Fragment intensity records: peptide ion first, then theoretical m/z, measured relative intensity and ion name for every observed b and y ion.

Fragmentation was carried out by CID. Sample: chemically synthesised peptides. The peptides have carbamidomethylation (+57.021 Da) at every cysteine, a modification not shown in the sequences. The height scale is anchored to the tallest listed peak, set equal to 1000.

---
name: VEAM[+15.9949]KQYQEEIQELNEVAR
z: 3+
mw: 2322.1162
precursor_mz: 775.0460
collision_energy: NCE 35
mz_values: [229.1183,246.1561,288.1465,300.1554,345.2245,351.2007,415.7220,447.1908,474.2671,479.7513,497.7368,536.2933,562.2581,575.2858,588.3100,626.7794,665.3359,683.3214,701.3940,703.3444,729.3652,747.3506,810.8969,811.8719,830.4366,866.4077,868.4140,874.9261,925.4355,938.9736,958.4952,989.9568,994.4662,1012.4913,1039.4910,1048.0099,1071.5793,1075.0095,1112.5311,1123.5088,1200.6219,1252.5514,1329.6644,1365.6355,1493.6941,1622.7367]
intensity_values: [18,116,10,22,136,15,6,45,170,57,37,61,90,67,706,762,76,844,658,136,89,884,43,1000,776,131,701,19,281,34,871,432,111,25,709,148,168,529,26,75,53,125,30,146,18,2]
label: ["b2+","y2+","b5++","b3+","y3+","y6++","y7++","b4+","y4+","y8++","b8++","y9++","b9++","b5+","y5+","b10++","y11++","b11++","y6+","b6+","y12++","b12++","y13++","b13++","y7+","b7+","b14++","y14++","b15++","y15++","y8+","b16++","b8+","y16++","b17++","y17++","y9+","b18++","y18++","b9+","y10+","b10+","y11+","b11+","b12+","b13+"]

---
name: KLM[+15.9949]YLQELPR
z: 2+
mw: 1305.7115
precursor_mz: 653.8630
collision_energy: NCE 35
mz_values: [242.1863,272.1717,333.1882,378.2242,385.2558,389.2217,397.2175,459.7558,514.2984,518.2808,533.2735,552.2850,566.8072,589.8156,642.3569,665.3691,755.4410,793.4277,918.5043,922.4703,1035.5543,1065.5398,1132.6071,1178.6238]
intensity_values: [85,357,5,5,514,55,14,10,303,30,69,120,15,223,626,86,567,69,1000,306,292,646,37,438]
label: ["b2+","y2+","b5++","y6++","y3+","b3+","b6++","y7++","y4+","b8++","y8++","b4+","b9++","y9++","y5+","b5+","y6+","b6+","y7+","b7+","b8+","y8+","b9+","y9+"]

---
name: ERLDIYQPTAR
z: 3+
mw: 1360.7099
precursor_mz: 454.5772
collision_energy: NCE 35
mz_values: [174.1055,175.1190,200.1212,222.6319,246.1561,257.6346,286.6612,314.1767,347.2037,368.1928,395.7083,399.2350,424.7349,444.2565,459.7376,482.2484,508.2640,514.2620,538.7904,558.7878,572.3151,594.3064,616.8409,627.3461,735.3784,790.4094,918.4680]
intensity_values: [1,15,1,143,15,3,51,9,47,48,190,5,2,1000,26,1,4,31,3,10,127,5,5,196,6,92,66]
label: ["y3++","y1+","b3++","y4++","y2+","b4++","y5++","b5++","y3+","y6++","b6++","b3+","y7++","y4+","b7++","y8++","b8++","b4+","y9++","b9++","y5+","b10++","y10++","b5+","y6+","b6+","b7+"]

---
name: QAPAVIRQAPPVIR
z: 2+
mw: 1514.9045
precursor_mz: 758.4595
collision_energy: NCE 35
mz_values: [288.2030,297.1557,368.1928,368.7269,387.2714,432.7561,467.2613,468.2747,484.3242,516.8011,525.3326,565.3275,580.3453,581.3770,610.3853,652.4141,658.9117,671.4037,694.4302,736.4464,780.4727,864.5050,935.5421,936.5737,1032.5948,1049.6578,1129.6477,1148.7262,1219.7633,1228.7161,1316.8162,1341.8002,1387.8533]
intensity_values: [112,68,24,79,22,30,70,58,127,93,60,90,88,1000,66,549,486,89,433,635,545,207,693,146,436,41,39,29,14,166,55,891,10]
label: ["y2+","b3+","b4+","b7++","y3+","b8++","b5+","b9++","y4+","b10++","y9++","b11++","b6+","y5+","y11++","y6+","y12++","b13++","y13++","b7+","y7+","b8+","b9+","y8+","b10+","y9+","b11+","y10+","y11+","b12+","y12+","b13+","y13+"]

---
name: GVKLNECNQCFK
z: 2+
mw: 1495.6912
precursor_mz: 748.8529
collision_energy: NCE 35
mz_values: [294.1812,321.1845,398.2762,401.1998,428.6757,454.2119,458.2213,493.1969,512.3191,550.2184,582.2704,602.2659,641.3617,670.8079,675.8001,696.3134,720.3421,856.3440,915.4353,985.3866,1043.4939,1099.4296,1203.5245,1212.5135,1350.5929]
intensity_values: [131,43,441,142,45,243,31,79,105,83,147,272,217,1000,73,405,140,682,115,502,64,935,94,696,241]
label: ["y2+","b6++","b4+","b7++","y6++","y3+","b8++","y7++","b5+","y8++","y4+","b10++","b6+","y10++","b11++","y5+","y11++","y6+","b8+","y7+","b9+","y8+","b10+","y9+","b11+"]

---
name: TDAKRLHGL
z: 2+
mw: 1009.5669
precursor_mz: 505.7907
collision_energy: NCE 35
mz_values: [189.1234,217.0819,220.1368,286.6612,288.1190,298.1874,326.1823,343.2032,362.2348,397.7534,411.7327,416.2140,439.2664,440.2434,455.2669,572.3151,595.3674,685.3992,723.4624,794.4995,822.4581,879.4796,909.5265]
intensity_values: [22,31,1,1,10,1,49,1,25,1000,442,2,22,112,65,26,76,39,36,37,16,1,2]
label: ["y2+","b2+","y4++","b5++","b3+","y5++","y3+","b6++","y6++","y7++","b7++","b4+","y4+","b8++","y8++","b5+","y5+","b6+","y6+","y7+","b7+","b8+","y8+"]

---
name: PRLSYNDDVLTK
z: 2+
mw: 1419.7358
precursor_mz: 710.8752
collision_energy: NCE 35
mz_values: [248.1605,254.1611,361.2445,366.1954,367.2452,402.7085,423.7089,454.2773,460.3130,481.2223,484.2402,527.7562,530.7565,575.3399,584.2982,587.2986,617.3406,637.8224,662.3488,690.3668,731.3835,804.4098,846.4105,961.4374,967.4731,1054.5051,1060.5059,1167.5892,1173.5898,1274.6376,1323.6903]
intensity_values: [209,54,156,3,19,1,19,28,431,194,3,4,110,326,4,53,36,108,25,65,47,29,518,1000,21,41,488,99,619,126,2]
label: ["y2+","b2+","y3+","b6++","b3+","y7++","b7++","b4+","y4+","b8++","y8++","y9++","b9++","y5+","y10++","b10++","b5+","b11++","y11++","y6+","b6+","y7+","b7+","b8+","y8+","y9+","b9+","y10+","b10+","b11+","y11+"]

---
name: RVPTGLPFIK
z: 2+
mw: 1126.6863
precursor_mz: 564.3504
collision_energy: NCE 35
mz_values: [256.1530,256.1768,260.1969,312.6950,353.2296,361.2214,388.2393,407.2653,434.7556,436.7657,454.2773,486.2999,491.2976,504.3181,511.2987,617.4021,624.3828,674.4236,721.4355,775.4713,868.5040,872.5240,971.5924,981.5880]
intensity_values: [41,41,168,37,5,362,3,37,105,27,12,23,62,568,87,14,1000,28,20,10,952,119,85,760]
label: ["b5++","b2+","y2+","b6++","b3+","b7++","y7++","y3+","b8++","y8++","b4+","y9++","b9++","y4+","b5+","y5+","b6+","y6+","b7+","y7+","b8+","y8+","y9+","b9+"]

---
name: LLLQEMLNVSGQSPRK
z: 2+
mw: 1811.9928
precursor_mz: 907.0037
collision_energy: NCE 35
mz_values: [303.2139,340.2595,400.2667,468.3181,487.2987,543.3067,597.3607,608.8270,615.3573,672.3787,673.3483,728.4011,737.3776,759.4108,793.9196,833.9509,841.4852,850.4616,858.4792,955.5281,972.5221,1054.5966,1085.6062,1141.6285,1198.6500,1216.6466,1326.7086,1345.6892,1413.7406,1473.7478,1510.7933,1586.8319,1666.8945,1699.9160]
intensity_values: [13,22,173,33,278,13,85,33,145,373,145,296,207,1000,945,113,170,184,366,178,707,261,480,88,28,427,74,298,55,109,2,28,48,1]
label: ["y2+","b3+","y3+","b4+","y4+","y10++","b5+","y11++","y5+","y6+","y12++","b6+","y13++","y7+","y14++","b15++","b7+","y15++","y8+","b8+","y9+","b9+","y10+","b10+","b11+","y11+","b12+","y12+","b13+","y13+","b14+","y14+","b15+","y15+"]

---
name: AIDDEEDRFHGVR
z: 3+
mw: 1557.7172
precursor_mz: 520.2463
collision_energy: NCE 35
mz_values: [166.1080,175.1190,185.1284,234.6375,274.1874,300.1554,308.1717,331.2088,386.2223,415.1823,443.7357,468.2677,472.7014,508.2570,544.2249,546.2357,572.7783,615.3362,630.2918,643.2758,673.2675,687.8053,692.8101,744.3473,771.4373,788.2945,886.4642,944.3956,1091.4640]
intensity_values: [1,6,49,7,1,14,2,17,65,12,30,10,4,48,3,2,82,20,154,1,14,1000,4,32,1,12,1,2,2]
label: ["y3++","y1+","b2+","y4++","y2+","b3+","y5++","y3+","y6++","b4+","y7++","y4+","b8++","y8++","b5+","b9++","y9++","y5+","y10++","b11++","b6+","y11++","b12++","y12++","y6+","b7+","y7+","b8+","b9+"]

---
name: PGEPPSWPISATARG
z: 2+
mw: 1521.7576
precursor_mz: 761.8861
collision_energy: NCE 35
mz_values: [232.1404,284.1241,303.1775,338.1928,381.1768,386.7192,404.2252,475.2623,478.2296,479.7589,523.2749,562.2944,565.2617,571.8013,620.3276,675.3784,713.3597,724.3701,751.3409,772.4312,848.3937,958.5105,961.4778,1045.5425,1048.5098,1119.5470,1142.5953,1220.5946,1239.6481,1291.6317,1368.6907,1425.7122]
intensity_values: [1,21,3,2,14,6,9,8,4,4,10,32,18,25,1000,10,6,16,66,214,2,42,13,16,7,6,59,3,67,2,3,4]
label: ["y2+","b3+","y3+","y7++","b4+","y8++","y4+","y5+","b5+","y9++","y10++","y6+","b6+","y11++","y12++","y7+","y14++","b14++","b7+","y8+","b8+","y9+","b9+","y10+","b10+","b11+","y11+","b12+","y12+","b13+","y13+","y14+"]